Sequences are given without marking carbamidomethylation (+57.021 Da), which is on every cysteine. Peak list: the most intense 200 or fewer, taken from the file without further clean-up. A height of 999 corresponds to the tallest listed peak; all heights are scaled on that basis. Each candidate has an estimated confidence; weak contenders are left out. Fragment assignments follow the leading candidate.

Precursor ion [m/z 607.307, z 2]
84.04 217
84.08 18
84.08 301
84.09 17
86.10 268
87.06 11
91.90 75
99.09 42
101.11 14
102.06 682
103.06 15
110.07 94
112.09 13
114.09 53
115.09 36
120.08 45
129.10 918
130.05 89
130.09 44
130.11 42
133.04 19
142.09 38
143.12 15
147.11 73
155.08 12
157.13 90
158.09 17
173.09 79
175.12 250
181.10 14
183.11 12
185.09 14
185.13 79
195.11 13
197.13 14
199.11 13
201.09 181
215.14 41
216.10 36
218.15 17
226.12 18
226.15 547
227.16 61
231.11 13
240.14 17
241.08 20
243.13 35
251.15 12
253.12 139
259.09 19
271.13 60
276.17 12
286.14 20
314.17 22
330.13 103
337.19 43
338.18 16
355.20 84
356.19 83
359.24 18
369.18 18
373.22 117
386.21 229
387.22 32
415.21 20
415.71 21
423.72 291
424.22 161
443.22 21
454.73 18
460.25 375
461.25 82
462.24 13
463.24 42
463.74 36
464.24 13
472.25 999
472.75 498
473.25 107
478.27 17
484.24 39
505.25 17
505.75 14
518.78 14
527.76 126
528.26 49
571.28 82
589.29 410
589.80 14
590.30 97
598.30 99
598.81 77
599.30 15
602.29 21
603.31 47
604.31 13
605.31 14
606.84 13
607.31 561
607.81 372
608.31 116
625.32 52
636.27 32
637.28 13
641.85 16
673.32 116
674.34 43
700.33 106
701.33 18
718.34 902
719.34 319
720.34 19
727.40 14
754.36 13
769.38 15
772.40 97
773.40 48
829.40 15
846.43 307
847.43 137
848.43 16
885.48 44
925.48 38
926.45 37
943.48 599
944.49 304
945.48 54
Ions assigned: 472.25 is y8²⁺, 718.34 is y6, 102.06 is immonium E, 943.48 is y8, 607.31 is precursor²⁺, 226.15 is internal PK, 472.75 is y8²⁺ 13C, 589.29 is y5, 460.25 is y4, 607.81 is precursor²⁺ 13C, 719.34 is y6 13C, 846.43 is y7, 944.49 is y8 13C, 84.08 is immonium K-NH3, 423.72 is y7²⁺, 86.10 is immonium L/I, 175.12 is y1, 84.04 is immonium E-H2O, 424.22 is y7²⁺ 13C, 253.12 is b2-H2O, 847.43 is y7 13C, 527.76 is y9-H2O²⁺, 373.22 is y3, 608.31 is precursor²⁺ 13C2, 473.25 is y8²⁺ 13C2, 700.33 is y6-H2O, 598.30 is precursor-H2O²⁺, 590.30 is y5 13C, 355.20 is internal EPK, 356.19 is y3-NH3, 571.28 is y5-H2O, 461.25 is y4 13C, 598.81 is precursor-H2O²⁺ 13C, 227.16 is internal PK 13C, 271.13 is b2, 945.48 is y8 13C2, 114.09 is a1, 625.32 is b5, 528.26 is y9-H2O²⁺ 13C, 337.19 is internal EPK-H2O, 463.24 is y8-H2O²⁺, 484.24 is internal EPKE, 142.09 is b1, 925.48 is y8-H2O, 926.45 is y8-NH3, 463.74 is y8-NH3²⁺, 243.13 is a2, 443.22 is y4-NH3, 415.71 is y7-NH3²⁺ 13C, 241.08 is internal EE-H2O, 286.14 is internal SPT, 415.21 is y7-NH3²⁺, 259.09 is internal EE, 720.34 is y6 13C2, 701.33 is y6-H2O 13C, 478.27 is b4-H2O, 158.09 is y1-NH3, 848.43 is y7 13C2, 103.06 is immonium E 13C, 829.40 is y7-NH3, 181.10 is internal PT-H2O, 185.09 is internal SP, 101.11 is immonium K, 199.11 is internal PT, 754.36 is b6, 112.09 is immonium R-NH3, 464.24 is y8-NH3²⁺ 13C, 276.17 is y2
Suggested sequence: (fo)-LEPKEESPTR
Est. probability: 0.90
Calculated monoisotopic mass: 1212.5986 Da

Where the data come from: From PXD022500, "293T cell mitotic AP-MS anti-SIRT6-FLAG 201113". Species: Homo sapiens. Digestion was done with trypsin. Tandem mass spectra were obtained on Q Exactive HF by means of HCD fragmentation.